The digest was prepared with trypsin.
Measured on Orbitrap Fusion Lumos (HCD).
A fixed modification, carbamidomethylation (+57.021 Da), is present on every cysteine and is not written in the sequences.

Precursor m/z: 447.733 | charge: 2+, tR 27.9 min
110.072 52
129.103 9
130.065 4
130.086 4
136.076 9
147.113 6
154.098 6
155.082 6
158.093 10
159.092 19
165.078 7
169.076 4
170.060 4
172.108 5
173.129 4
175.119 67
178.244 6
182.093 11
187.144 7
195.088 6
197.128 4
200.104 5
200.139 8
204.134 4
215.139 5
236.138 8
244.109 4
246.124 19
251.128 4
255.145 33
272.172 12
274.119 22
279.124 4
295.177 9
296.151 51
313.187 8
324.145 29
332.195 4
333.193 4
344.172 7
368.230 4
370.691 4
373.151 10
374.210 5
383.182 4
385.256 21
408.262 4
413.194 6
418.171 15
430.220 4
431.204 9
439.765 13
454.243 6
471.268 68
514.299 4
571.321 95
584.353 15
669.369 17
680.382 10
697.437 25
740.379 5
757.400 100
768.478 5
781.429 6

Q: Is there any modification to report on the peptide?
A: None to report.

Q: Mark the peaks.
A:
y1 175.119
y2 272.172
y3 385.256
y4 514.299
y5 571.321
y6 757.400
b2 324.145
y1-NH3 158.093
y2-NH3 255.145
y3-NH3 368.230
y6-NH3 740.379
y6-NH3^2 370.691
a2 296.151
int WG 244.109
int WGE 373.151
immonium H 110.072
immonium W 159.092

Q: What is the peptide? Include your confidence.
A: HWGELPR, 99%

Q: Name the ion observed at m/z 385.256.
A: Identity of m/z 385.256: y3 - the last 3 residues (LPR), charge 1+.